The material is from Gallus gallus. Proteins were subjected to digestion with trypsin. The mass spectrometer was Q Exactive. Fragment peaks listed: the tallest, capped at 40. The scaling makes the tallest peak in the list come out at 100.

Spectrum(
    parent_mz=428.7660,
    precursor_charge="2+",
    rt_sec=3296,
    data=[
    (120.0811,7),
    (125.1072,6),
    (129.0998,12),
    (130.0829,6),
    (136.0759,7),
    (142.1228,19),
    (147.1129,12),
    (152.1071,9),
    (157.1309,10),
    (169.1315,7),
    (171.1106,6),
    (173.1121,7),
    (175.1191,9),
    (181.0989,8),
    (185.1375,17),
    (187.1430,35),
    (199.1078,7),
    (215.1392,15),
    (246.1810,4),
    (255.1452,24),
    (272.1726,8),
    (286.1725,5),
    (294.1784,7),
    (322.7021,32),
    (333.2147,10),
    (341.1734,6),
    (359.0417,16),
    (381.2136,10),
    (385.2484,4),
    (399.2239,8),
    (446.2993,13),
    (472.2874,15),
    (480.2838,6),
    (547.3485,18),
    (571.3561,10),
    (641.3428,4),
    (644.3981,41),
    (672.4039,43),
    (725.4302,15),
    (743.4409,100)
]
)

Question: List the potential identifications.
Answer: ALTVSLPR
Match probability: 95%

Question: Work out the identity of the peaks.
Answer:
ion	m/z
a(2)	157.1309
y(1)	175.1191
y(2)-NH3	255.1452
y(2)	272.1726
b(3)	286.1725
b(4)	385.2484
y(4)	472.2874
y(5)	571.3561
y(6)	672.4039